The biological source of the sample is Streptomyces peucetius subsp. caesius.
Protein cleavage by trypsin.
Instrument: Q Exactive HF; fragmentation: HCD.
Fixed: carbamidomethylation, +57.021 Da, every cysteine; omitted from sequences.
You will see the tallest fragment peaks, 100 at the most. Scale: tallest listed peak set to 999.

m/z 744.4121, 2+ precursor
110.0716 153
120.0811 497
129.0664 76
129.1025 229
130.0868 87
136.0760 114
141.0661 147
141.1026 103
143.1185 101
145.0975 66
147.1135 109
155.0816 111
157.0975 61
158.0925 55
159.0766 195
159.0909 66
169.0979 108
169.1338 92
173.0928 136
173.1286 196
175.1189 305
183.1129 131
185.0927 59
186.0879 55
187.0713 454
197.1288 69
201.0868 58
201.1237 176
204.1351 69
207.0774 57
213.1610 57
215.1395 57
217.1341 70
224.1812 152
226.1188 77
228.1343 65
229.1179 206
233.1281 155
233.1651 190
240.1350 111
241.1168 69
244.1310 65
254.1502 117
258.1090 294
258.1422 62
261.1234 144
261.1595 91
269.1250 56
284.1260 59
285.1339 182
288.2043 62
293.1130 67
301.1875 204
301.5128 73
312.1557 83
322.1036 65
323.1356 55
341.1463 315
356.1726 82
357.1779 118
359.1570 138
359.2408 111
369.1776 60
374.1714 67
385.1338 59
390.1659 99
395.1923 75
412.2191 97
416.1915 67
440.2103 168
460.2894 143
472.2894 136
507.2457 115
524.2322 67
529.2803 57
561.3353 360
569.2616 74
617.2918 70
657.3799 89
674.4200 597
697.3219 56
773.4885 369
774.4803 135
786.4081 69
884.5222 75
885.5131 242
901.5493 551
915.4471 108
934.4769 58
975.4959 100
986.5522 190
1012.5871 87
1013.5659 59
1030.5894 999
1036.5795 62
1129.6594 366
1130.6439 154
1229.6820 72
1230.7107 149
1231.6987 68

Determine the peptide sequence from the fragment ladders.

Precursor (2+) at m/z 744.4121: neutral mass 1486.810 Da.

Start at 19.018 (water plus a proton) and follow the y series from the C-terminus:
y1 175.1189: +156.1011 = R
y2 288.2043: +113.0854 = L/I
y3 359.2408: +71.0365 = A
y4 460.2894: +101.0486 = T
y5 561.3353: +101.0459 = T
y6 674.4200: +113.0847 = L/I
y7 773.4885: +99.0685 = V
y8 901.5493: +128.0608 = Q
y9 1030.5894: +129.0401 = E
y10 1129.6594: +99.0700 = V
y11 1230.7107: +101.0513 = T
Spacing between the final y ion and MH+: 257.11 = a gap that fits A + W, or E + Q (order open)

b series, read from the N-terminus, starting from a proton (1.007):
b ion 187.0713: +186.0640 = a gap that fits W, or A + D, or E + G (order open)
b ion 258.1090: +71.0377 = A
b ion 359.1570: +101.0480 = T

Together the steps give [186.0640]ATVEQVLTTALR, with each open stretch written as its mass. Any L could be I.

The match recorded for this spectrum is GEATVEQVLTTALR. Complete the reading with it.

186.0640 Da is GE, whose residues add up to 186.064.
Calculated mass 1486.799 Da; observed 1486.810 Da.

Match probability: 0.99
Peak annotations: {"int. AT-28": 145.0975, "int. AT-18": 155.0816, "y1-17": 158.0925, "a2": 159.0766, "int. AT": 173.0928, "int. TV-28": 173.1286, "y1": 175.1189, "int. TV-18": 183.1129, "b2": 187.0713, "int. LT-18": 197.1288, "int. EA": 201.0868, "int. TV": 201.1237, "int. VL": 213.1610, "int. LT": 215.1395, "int. QV": 228.1343, "int. VE": 229.1179, "b3": 258.1090, "y2": 288.2043, "b4-18": 341.1463, "int. VEQ": 357.1779, "b4": 359.1570, "y3": 359.2408, "b5-18": 440.2103, "y4": 460.2894, "y5": 561.3353, "b6-18": 569.2616, "y6": 674.4200, "b7-18": 697.3219, "y7": 773.4885, "y8-17": 884.5222, "y8": 901.5493, "y9-18": 1012.5871, "y9-17": 1013.5659, "y9": 1030.5894, "y10": 1129.6594, "y11": 1230.7107}